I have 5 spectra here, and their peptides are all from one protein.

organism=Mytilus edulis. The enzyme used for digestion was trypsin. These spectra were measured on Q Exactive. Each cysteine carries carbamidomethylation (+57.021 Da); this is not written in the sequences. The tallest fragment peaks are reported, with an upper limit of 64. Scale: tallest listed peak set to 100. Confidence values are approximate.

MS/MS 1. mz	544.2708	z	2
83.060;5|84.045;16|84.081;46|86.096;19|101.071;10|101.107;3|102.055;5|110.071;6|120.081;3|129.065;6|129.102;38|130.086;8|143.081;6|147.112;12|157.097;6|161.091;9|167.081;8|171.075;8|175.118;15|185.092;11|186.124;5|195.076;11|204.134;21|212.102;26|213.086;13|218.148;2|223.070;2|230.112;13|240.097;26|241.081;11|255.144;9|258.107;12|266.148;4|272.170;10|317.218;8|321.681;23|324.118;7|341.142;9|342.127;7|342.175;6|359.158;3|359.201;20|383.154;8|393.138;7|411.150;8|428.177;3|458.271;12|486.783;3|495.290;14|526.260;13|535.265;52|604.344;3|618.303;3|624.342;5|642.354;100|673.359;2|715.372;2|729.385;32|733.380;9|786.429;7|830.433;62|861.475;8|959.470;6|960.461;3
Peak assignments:
ion	m/z
y(1)	175.118
y(2)	272.170
y(3)	359.201
y(4)	458.271
y(6)	642.354
y(6)^2+	321.681
y(7)	729.385
y(8)	830.433
y(9)	959.470
b(2)	258.107
b(3)	359.158
y(2)-NH3	255.144
y(3)-NH3	342.175
y(6)-H2O	624.342
b(2)-H2O	240.097
b(2)-NH3	241.081
b(3)-H2O	341.142
b(3)-NH3	342.127
b(4)-H2O	428.177
a(1)	101.071
a(2)	230.112
prec-H2O^2+	535.265
SP-CO internal	157.097
SP-H2O internal	167.081
SP internal	185.092
imm E-H2O	84.045
imm E	102.055
Leading candidate: QETSPSVSPR [0.99]

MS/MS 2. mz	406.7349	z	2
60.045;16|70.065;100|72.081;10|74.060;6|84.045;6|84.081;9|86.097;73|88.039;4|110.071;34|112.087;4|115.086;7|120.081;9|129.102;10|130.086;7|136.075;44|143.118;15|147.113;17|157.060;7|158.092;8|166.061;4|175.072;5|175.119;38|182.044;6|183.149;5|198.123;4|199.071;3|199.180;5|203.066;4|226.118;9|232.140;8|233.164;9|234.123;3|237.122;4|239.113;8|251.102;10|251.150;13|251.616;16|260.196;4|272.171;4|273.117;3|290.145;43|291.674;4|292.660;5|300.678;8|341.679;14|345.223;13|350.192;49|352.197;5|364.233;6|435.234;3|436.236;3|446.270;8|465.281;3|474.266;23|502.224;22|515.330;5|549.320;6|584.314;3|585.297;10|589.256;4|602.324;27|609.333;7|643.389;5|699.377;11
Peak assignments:
ion	m/z
y(1)	175.119
y(2)	232.140
y(3)	345.223
y(4)	474.266
y(5)	602.324
y(6)	699.377
y(6)^2+	350.192
y(1)-NH3	158.092
y(5)-H2O	584.314
y(5)-NH3	585.297
y(5)-H2O^2+	292.660
y(6)-NH3^2+	341.679
a(2)	183.149
PQ-CO internal	198.123
PQ internal	226.118
imm P	70.065
imm E-H2O	84.045
imm L/I	86.097
imm R-NH3	112.087
Leading candidate: LPQELGR [0.99]

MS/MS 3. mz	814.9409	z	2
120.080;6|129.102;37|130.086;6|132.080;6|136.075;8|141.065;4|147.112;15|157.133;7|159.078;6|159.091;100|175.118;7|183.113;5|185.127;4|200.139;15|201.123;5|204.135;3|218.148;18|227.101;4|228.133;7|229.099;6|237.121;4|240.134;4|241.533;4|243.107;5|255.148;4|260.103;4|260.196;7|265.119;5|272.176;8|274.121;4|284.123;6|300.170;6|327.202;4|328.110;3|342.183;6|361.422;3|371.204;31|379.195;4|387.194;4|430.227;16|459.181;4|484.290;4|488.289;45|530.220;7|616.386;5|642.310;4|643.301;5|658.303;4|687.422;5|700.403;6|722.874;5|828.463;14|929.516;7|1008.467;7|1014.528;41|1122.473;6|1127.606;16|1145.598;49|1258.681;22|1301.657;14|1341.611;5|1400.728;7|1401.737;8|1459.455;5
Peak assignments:
ion	m/z
y(1)	147.112
y(2)	260.196
y(4)	488.289
y(5)	616.386
y(6)	687.422
y(8)	929.516
y(10)	1145.598
y(11)	1258.681
y(12)^2+	722.874
b(2)	185.127
b(3)	371.204
b(4)	484.290
y(1)-H2O	129.102
y(1)-NH3	130.086
a(2)	157.133
LS-H2O internal	183.113
AK internal	200.139
LS internal	201.123
PM internal	229.099
NQ internal	243.107
LW-CO internal	272.176
LW internal	300.170
PML internal	342.183
SENQ internal	459.181
imm W	159.091
Leading candidate: ALWLSENQAKPMLK [0.99]

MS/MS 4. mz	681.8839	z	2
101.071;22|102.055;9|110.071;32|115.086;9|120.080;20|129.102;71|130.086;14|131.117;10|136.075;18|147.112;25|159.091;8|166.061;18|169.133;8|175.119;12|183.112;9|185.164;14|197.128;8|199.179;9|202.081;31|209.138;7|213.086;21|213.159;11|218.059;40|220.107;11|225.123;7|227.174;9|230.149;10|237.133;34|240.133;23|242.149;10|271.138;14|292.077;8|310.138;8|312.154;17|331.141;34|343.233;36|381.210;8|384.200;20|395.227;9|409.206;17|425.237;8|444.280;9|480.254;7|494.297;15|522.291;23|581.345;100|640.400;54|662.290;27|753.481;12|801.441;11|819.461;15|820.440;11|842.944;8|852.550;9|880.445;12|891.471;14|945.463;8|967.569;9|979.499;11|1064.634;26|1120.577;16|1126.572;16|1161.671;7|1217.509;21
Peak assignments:
ion	m/z
y(1)	147.112
y(3)	343.233
y(4)	444.280
y(6)	640.400
y(7)	753.481
y(8)	852.550
y(9)	967.569
y(10)	1064.634
y(11)^2+	581.345
b(2)	202.081
y(1)-H2O	129.102
y(1)-NH3	130.086
a(3)	271.138
PPD internal	310.138
PDV internal	312.154
PVTP internal	395.227
PPDV internal	409.206
PDVI internal	425.237
PVTPV internal	494.297
PPDVI internal	522.291
Leading candidate: SNPPDVIPVTPVK [0.99]

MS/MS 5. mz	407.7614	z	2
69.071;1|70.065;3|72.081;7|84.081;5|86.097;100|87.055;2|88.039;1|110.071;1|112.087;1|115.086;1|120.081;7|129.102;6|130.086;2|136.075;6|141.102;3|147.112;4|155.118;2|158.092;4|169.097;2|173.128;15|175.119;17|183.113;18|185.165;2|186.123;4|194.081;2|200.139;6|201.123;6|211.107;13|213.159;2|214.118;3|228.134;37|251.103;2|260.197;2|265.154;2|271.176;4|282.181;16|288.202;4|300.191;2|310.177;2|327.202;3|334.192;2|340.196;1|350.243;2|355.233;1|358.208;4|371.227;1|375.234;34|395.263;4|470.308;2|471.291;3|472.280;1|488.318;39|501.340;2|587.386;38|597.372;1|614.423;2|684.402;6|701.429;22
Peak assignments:
ion	m/z
y(1)	175.119
y(2)	288.202
y(3)	375.234
y(4)	488.318
y(5)	587.386
y(6)	701.429
b(2)	228.134
b(3)	327.202
y(1)-NH3	158.092
y(2)-NH3	271.176
y(3)-NH3	358.208
y(4)-H2O	470.308
y(4)-NH3	471.291
y(6)-NH3	684.402
b(2)-NH3	211.107
b(3)-NH3	310.177
a(2)	200.139
LS-CO internal	173.128
LS-H2O internal	183.113
VL-CO internal	185.165
NV-CO internal	186.123
LS internal	201.123
VL internal	213.159
NV internal	214.118
VLS-H2O internal	282.181
VLS internal	300.191
imm V	72.081
imm L/I	86.097
imm N	87.055
imm R-NH3	112.087
Leading candidate: LNVLSLR [0.99]

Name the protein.
SCRIB (MEDL_5101, A0A8S3Q6B9).